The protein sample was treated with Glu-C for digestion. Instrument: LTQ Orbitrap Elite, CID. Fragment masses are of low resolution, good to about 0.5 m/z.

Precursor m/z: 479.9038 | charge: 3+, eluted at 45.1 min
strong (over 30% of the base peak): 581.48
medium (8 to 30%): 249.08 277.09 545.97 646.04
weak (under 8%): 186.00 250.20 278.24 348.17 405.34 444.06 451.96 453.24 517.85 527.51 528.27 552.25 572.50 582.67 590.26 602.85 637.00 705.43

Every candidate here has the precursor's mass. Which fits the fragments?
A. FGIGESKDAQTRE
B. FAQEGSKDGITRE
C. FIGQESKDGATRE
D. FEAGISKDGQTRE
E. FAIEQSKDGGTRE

FEAGISKDGQTRE, listed as D. Matches among the b and y ions: 3 for A, 5 for B, 3 for C, 10 for D and 2 for E.

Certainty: 99%
Marked peaks:
| m/z | ion |
|---|---|
| 590.26 | y5 |
| 545.97 | y10^2 |
| 581.48 | y11^2 |
| 277.09 | b2 |
| 348.17 | b3 |
| 453.24 | b9^2 |
| 249.08 | a2 |
| 646.04 | y12^2 or b12^2 |